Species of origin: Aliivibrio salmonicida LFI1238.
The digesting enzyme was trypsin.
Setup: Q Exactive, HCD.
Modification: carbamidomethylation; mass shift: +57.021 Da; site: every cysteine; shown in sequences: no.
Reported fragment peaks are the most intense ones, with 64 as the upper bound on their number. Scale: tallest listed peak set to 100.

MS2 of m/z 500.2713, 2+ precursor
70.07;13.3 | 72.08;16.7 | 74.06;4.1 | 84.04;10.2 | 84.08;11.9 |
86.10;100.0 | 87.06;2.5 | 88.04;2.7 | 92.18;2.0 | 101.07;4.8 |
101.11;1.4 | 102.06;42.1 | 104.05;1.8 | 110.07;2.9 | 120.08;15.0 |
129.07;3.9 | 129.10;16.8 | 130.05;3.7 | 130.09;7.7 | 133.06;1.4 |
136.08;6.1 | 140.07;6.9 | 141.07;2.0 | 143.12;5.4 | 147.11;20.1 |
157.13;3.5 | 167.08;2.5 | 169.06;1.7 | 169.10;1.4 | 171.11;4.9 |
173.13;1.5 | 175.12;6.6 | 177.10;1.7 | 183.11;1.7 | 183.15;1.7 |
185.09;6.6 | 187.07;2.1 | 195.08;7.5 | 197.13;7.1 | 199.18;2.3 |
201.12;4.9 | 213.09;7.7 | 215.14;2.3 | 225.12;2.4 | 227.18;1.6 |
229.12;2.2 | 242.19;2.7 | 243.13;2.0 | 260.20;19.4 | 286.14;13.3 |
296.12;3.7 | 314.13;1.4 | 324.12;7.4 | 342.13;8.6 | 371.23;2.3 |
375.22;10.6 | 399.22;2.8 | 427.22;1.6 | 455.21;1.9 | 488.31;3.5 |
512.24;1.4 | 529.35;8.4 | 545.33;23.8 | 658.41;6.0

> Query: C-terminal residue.
Lysine, K.

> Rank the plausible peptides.
#1 (pyro)-QTELGLDLK	almost certain

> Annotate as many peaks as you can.
immonium T	74.06
a1	84.04
immonium K-NH3	84.08
immonium L/I	86.10
immonium D	88.04
immonium Q	101.07
immonium K	101.11
immonium E	102.06
y1-H2O	129.10
y1-NH3	130.09
int. LG-CO	143.12
y1	147.11
int. LG	171.11
a2	185.09
b2-H2O	195.08
int. LD-CO	201.12
b2	213.09
int. EL-CO	215.14
int. EL-H2O	225.12
int. LD	229.12
y2-H2O	242.19
int. EL	243.13
y2	260.20
int. GLD	286.14
a3	314.13
b3-H2O	324.12
b3	342.13
y3	375.22
int. LGLD	399.22
a4	427.22
b4	455.21
y4	488.31
b5	512.24
y5	545.33
y6	658.41

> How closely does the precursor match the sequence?
That is an error of -0.4 ppm, since the calculated m/z is 500.2715.